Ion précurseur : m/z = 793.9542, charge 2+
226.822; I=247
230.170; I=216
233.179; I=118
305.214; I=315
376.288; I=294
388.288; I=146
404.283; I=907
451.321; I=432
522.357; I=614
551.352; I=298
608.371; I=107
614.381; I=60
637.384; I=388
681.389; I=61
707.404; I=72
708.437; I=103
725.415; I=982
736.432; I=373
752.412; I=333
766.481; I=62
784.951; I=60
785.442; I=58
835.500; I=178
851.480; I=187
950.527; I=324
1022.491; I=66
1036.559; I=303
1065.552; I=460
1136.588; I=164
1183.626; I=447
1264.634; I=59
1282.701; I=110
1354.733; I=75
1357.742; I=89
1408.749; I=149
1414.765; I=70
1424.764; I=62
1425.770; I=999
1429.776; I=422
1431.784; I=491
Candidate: (+304.21)-VFGQVDDAK(+304.21) (0.99)
Elemental formula: C59[13C]14H117N13[15N]4O21; Monoisotopic mass: 1585.8961 Da; Mass error: -1.4 ppm; Cleavages seen: 8 of 8; Neutral mass: 1585.894 Da; Order taken from the database: none
Fragment matches: tag ion (305.21), a1 (376.29), b1 (404.28), y1 (451.32), y2 (522.36), b2 (551.35), b3 (608.37), y3 (637.38), a4 (708.44), b4 (736.43), y4 (752.41), parent-18^2 (784.95), parent-17^2 (785.44), b5 (835.50), y5 (851.48), b6 (950.53), y7 (1036.56), b7 (1065.55), b8 (1136.59), y8 (1183.63)

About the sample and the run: The sample was digested using trypsin. Acquired on Orbitrap Fusion Lumos.